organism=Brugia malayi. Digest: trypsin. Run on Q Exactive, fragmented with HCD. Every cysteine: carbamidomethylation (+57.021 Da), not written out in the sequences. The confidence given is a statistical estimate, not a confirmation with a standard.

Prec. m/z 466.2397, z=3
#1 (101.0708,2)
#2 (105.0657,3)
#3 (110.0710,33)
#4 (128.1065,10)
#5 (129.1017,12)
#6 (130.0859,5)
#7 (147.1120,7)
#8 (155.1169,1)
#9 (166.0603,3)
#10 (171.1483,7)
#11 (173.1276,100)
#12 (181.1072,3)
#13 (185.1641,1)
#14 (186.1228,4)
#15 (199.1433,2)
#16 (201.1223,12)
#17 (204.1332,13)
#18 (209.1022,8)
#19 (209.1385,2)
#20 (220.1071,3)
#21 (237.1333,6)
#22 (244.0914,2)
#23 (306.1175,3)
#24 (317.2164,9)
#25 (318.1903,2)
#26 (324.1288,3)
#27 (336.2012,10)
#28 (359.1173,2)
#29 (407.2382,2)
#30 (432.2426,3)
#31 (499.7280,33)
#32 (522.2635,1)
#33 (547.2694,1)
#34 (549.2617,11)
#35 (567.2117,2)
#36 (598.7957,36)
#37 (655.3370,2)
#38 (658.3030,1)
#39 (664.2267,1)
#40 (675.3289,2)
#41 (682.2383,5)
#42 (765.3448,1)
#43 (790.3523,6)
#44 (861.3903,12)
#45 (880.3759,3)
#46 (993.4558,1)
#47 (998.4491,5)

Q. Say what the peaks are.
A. 173.1276 is a2, 598.7957 is y11++, 499.7280 is y9++, 110.0710 is immonium H, 204.1332 is y2, 129.1017 is y1-H2O, 201.1223 is b2, 861.3903 is y8, 549.2617 is y10++, 336.2012 is internal VVH, 317.2164 is y3, 209.1022 is internal HA, 171.1483 is internal VV-CO, 147.1120 is y1, 237.1333 is internal VH, 790.3523 is y7, 998.4491 is y9, 130.0859 is y1-NH3, 186.1228 is y2-H2O, 181.1072 is internal HA-CO, 324.1288 is internal HAD, 432.2426 is y4, 199.1433 is internal VV, 407.2382 is internal VVHA, 359.1173 is internal DQD, 244.0914 is internal DQ, 209.1385 is internal VH-CO, 675.3289 is y6, 101.0708 is immonium Q, 655.3370 is y12++, 658.3030 is y6-NH3, 547.2694 is y5

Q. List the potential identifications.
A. {"SIVVHADQDDLGK": "99%"}